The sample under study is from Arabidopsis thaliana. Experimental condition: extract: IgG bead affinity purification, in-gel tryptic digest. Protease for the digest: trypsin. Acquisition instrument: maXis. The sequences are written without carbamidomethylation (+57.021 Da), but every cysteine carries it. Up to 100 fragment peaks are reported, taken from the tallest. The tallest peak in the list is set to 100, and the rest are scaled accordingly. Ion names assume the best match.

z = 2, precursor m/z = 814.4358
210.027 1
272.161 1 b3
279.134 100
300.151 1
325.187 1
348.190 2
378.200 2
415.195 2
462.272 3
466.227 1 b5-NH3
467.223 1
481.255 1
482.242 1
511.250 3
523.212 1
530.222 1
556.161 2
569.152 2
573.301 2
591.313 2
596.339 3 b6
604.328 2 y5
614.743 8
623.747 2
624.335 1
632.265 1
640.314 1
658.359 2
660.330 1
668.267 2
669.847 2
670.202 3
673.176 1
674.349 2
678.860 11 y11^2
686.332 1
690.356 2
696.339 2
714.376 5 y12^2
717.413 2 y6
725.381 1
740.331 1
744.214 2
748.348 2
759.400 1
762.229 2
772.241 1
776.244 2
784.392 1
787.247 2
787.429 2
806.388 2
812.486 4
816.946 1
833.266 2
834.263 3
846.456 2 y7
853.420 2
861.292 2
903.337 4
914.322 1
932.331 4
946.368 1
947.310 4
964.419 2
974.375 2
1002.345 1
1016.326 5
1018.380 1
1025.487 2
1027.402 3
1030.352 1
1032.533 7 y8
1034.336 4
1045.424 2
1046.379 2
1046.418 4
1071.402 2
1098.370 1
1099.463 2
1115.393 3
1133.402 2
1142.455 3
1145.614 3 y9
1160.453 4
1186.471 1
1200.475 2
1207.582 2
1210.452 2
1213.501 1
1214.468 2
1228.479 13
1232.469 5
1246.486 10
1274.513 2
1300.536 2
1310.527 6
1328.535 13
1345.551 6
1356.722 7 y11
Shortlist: {"SLAPNIWELDDVKK": "90%"}
Molecular formula: C74H118N18O23 | Calculated monoisotopic mass: 1626.8617 Da | Share of listed intensity explained: 12% | Observed mass: 1626.857 Da | Residues the ladder does not order: S1-L2, P4-N5, D10-K14